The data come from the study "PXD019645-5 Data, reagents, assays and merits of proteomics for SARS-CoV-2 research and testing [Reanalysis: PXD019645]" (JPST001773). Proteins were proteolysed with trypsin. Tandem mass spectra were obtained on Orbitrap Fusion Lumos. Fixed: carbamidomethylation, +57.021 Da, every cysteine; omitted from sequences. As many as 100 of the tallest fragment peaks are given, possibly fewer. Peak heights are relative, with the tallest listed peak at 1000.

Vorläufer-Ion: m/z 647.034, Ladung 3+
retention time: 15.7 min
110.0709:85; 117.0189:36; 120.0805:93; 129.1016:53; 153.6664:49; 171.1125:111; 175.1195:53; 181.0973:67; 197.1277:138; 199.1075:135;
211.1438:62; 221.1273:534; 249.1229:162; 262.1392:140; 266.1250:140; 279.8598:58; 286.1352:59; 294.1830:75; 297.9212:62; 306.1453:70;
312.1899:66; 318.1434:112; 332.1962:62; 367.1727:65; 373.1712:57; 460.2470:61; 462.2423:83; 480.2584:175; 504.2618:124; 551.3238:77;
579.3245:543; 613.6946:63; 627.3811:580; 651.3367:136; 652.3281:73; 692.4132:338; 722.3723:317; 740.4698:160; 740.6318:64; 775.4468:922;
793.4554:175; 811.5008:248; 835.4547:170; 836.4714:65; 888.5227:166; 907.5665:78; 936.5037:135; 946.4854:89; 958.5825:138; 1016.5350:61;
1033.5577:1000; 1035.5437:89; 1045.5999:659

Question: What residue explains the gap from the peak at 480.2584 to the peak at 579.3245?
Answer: That is a gap of 99.0661, so it matches valine (V) (residue mass 99.0684).

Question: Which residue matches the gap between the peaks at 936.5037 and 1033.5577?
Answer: The gap amounts to 97.0540; the matching residue is proline (P) at residue mass 97.0528.

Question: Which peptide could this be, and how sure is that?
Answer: HQTLVLTLPTVAFLEEK
Match probability: 0.99
Not ruled out: none found

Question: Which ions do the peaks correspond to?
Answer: 110.07 is H immonium | 120.08 is F immonium | 129.10 is y(1)-H2O | 171.11 is VA internal | 181.10 is PT-H2O internal | 199.11 is PT internal | 211.14 is LP internal | 266.13 is b(2) | 294.18 is TLP-H2O internal | 312.19 is TLP internal | 332.20 is AFL internal | 367.17 is b(3) | 460.25 is y(8)-NH3^2+ | 462.24 is b(4)-H2O | 480.26 is b(4) | 579.32 is b(5) | 692.41 is b(6) | 775.45 is b(7)-H2O | 793.46 is b(7) | 835.45 is y(7) | 888.52 is b(8)-H2O | 936.50 is y(8) | 1016.54 is y(9)-NH3 | 1033.56 is y(9)